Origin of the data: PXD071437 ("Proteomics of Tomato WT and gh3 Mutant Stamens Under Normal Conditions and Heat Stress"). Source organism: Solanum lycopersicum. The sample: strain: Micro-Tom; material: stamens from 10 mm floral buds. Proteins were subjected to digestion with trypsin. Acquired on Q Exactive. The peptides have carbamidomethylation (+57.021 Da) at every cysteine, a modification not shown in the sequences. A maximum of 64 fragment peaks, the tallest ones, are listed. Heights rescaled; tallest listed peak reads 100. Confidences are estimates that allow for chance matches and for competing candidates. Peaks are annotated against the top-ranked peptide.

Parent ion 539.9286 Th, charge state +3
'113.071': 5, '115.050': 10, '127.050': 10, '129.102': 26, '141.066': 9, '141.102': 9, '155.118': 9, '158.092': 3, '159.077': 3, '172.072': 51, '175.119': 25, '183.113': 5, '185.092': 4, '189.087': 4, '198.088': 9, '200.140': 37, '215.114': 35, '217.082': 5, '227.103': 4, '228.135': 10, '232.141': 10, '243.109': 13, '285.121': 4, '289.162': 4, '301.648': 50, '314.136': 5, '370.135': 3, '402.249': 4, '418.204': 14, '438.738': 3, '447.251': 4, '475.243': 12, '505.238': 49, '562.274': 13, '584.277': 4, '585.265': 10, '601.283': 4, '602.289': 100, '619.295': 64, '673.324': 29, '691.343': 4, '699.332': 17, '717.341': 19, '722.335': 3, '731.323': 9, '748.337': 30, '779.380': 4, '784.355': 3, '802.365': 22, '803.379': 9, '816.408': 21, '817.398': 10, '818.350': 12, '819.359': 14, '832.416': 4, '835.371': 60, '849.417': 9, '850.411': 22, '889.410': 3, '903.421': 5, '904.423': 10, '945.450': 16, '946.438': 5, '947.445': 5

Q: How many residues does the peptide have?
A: Length: 16 residues.

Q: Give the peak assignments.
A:
  175.119 y1
  232.141 y2
  418.204 y4
  505.238 y5
  602.289 y6
  301.648 y6 2+
  673.324 y7
  802.365 y8
  717.341 b7
  816.408 b8
  945.450 b9
  722.335 b15 2+
  158.092 y1-NH3
  215.114 y2-NH3
  584.277 y6-H2O
  585.265 y6-NH3
  784.355 y8-H2O
  699.332 b7-H2O
  185.092 internal-SP
  189.087 internal-ST
  217.082 internal-ES
  227.103 internal-PE
  314.136 internal-SPE
  601.283 internal-PESSTV

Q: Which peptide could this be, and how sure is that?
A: KSPESSTVEAPSGEGR
Confidence: near certain, 99%
Also possible: none found

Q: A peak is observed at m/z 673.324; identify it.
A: m/z 673.324 is labelled y7, which refers to the last 7 residues (APSGEGR), charge 1+.

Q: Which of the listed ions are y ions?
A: y1, y2, y4, y5, y6, y7 and y8.